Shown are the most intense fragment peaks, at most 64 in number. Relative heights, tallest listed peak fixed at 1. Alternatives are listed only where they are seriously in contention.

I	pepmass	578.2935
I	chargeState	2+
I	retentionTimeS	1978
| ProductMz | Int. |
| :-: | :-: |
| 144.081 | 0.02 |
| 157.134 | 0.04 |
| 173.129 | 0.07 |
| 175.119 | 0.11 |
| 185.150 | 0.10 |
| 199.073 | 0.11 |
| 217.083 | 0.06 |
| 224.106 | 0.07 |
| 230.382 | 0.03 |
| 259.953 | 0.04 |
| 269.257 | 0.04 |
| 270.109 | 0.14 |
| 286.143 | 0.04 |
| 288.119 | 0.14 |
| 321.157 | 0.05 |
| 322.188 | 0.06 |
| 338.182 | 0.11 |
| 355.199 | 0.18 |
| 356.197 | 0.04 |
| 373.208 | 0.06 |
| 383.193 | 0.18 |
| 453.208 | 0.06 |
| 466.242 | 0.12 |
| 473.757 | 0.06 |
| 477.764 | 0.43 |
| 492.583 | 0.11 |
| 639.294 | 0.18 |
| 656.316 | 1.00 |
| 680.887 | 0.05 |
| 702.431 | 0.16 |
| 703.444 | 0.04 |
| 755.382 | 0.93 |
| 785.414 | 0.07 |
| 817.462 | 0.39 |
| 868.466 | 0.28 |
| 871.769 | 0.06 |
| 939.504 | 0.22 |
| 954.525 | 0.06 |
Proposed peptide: ESALVW(kyn)QYR - 90%
PTMs: oxidation to kynurenine on W6; Chemical formula: C52H78N14O16; Calculated monoisotopic mass: 1154.5720 Da; Matched intensity: 62%; Bond coverage: 7 of 8; Neutral mass: 1154.572 Da; Order not fixed by the main ion series: E1-S2
Identified fragments: 175.119 -> y1 | 338.182 -> y2 | 466.242 -> y3 | 656.316 -> y4 | 755.382 -> y5 | 868.466 -> y6 | 939.504 -> y7 | 217.083 -> b2 | 288.119 -> b3 | 321.157 -> y2-NH3 | 639.294 -> y4-NH3 | 199.073 -> b2-H2O | 270.109 -> b3-H2O | 383.193 -> b4-H2O

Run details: The biological material was derived from Arabidopsis thaliana. enzyme=trypsin.